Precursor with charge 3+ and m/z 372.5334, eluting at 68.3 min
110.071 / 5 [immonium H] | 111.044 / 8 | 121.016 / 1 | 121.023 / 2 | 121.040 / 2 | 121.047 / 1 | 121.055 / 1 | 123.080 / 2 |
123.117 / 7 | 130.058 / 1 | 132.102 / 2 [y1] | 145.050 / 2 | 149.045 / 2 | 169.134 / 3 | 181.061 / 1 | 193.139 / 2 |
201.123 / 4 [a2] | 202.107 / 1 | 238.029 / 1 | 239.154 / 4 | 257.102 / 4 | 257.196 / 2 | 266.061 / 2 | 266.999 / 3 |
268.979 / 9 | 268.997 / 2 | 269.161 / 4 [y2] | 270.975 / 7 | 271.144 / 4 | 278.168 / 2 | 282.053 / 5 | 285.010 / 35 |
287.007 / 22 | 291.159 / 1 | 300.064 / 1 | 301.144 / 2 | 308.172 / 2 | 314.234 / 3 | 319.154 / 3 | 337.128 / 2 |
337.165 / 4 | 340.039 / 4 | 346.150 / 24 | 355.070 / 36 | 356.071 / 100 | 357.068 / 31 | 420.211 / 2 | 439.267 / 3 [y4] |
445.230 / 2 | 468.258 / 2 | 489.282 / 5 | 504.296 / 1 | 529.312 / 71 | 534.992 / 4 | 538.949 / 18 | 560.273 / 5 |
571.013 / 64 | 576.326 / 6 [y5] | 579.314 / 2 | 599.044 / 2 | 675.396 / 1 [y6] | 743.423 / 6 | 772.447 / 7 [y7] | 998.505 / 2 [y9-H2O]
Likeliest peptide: VEDPVHGIHL
Match confidence: 0.90
Modified residues: none
Theoretical neutral mass: 1114.5771 Da
Bond coverage: 6 of 9
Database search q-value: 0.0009
Order taken from the database: V1-D3, G7-I8

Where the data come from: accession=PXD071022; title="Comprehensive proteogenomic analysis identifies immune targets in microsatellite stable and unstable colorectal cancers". Sample source (organism): Homo sapiens. Sample details: material: primary tumor tissue (colon); clinical group: colorectal adenocarcinoma; extract: HLA class I peptides (W6/32 immunoprecipitation). Prep note: protease digestion skipped. The peptides were measured on Orbitrap Ascend.